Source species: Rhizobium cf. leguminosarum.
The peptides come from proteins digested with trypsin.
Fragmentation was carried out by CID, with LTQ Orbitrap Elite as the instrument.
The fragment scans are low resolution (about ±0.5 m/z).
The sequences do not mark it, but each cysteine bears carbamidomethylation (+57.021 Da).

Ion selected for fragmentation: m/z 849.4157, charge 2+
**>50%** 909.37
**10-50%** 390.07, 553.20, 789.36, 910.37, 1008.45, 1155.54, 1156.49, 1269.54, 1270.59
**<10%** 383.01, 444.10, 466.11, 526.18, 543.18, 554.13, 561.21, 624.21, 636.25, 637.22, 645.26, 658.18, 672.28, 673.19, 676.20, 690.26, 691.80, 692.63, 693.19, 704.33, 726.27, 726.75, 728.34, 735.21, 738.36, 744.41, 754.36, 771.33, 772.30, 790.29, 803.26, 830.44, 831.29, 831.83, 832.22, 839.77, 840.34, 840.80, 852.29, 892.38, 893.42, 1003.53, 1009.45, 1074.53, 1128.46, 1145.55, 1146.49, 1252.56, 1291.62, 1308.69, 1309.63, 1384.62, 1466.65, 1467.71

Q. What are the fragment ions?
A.
y4	390.07
y5 +Y	553.20
y6 +A	624.21
y7 +N	738.36
y8 +N	852.29
y9 +G	909.37
y10 +V	1008.45
y11 +F	1155.54
y12 +N	1269.54
y13^2+ +I	691.80
b5	543.18
b6 +F	690.26
b7 +V	789.36
b10 +GNN	1074.53
b11 +A	1145.55
b12 +Y	1308.69
b14 +SA	1466.65
y9-17	892.38
y12-17	1252.56
b5-17	526.18
b6-18	672.28
b6-17	673.19
b7-18	771.33
b7-17	772.30
b11-17	1128.46
b12-17	1291.62
parent-18^2+	840.34
y5 13C	554.13
b7 13C	790.29
y9-17 13C	893.42
y9 13C	910.37
y10 13C	1009.45
b11 13C	1146.49
y11 13C	1156.49
y12 13C	1270.59
b12 13C	1309.63
b14 13C	1467.71

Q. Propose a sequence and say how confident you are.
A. IDSINFVGNNAYSAGR 99%

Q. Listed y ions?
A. y4, y5, y6, y7, y8, y9, y10, y11, y12 and y13.

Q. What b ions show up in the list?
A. b5, b6, b7, b10, b11, b12 and b14.

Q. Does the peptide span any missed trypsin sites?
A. None were missed.

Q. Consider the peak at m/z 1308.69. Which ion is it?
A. m/z 1308.69 represents b12, namely the first 12 residues (IDSINFVGNNAY), charge 1+.